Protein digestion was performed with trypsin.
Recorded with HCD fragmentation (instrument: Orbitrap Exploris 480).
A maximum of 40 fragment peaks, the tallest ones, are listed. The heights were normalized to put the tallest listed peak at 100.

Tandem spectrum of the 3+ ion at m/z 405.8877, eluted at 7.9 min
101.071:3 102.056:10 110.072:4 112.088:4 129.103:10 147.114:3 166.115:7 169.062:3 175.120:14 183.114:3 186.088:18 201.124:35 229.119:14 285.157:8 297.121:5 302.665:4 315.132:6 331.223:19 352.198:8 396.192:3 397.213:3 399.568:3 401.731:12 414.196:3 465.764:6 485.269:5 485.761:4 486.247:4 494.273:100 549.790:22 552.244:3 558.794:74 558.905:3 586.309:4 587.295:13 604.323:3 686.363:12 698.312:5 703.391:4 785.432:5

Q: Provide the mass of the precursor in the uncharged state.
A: First m/z − 1.00728, then × 3: 1214.641 Da.

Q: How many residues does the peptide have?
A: It has 11 residues.

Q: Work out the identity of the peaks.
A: [(175.120, "y1"), (331.223, "y2"), (166.115, "y2(2+)"), (604.323, "y5"), (302.665, "y5(2+)"), (703.391, "y6"), (352.198, "y6(2+)"), (401.731, "y7(2+)"), (465.764, "y8(2+)"), (494.273, "y9(2+)"), (558.794, "y10(2+)"), (229.119, "b2"), (414.196, "b4"), (486.247, "y4-NH3"), (586.309, "y5-H2O"), (587.295, "y5-NH3"), (686.363, "y6-NH3"), (785.432, "y7-NH3"), (485.269, "y9-H2O(2+)"), (485.761, "y9-NH3(2+)"), (549.790, "y10-H2O(2+)"), (396.192, "b4-H2O"), (201.124, "a2"), (186.088, "internal GQ"), (285.157, "internal GQV"), (297.121, "internal EGQ-H2O"), (315.132, "internal EGQ"), (101.071, "imm(Q)"), (102.056, "imm(E)"), (112.088, "imm(R-NH3)")]

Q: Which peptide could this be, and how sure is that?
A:
  VEGQVVTGDRR, probability 99%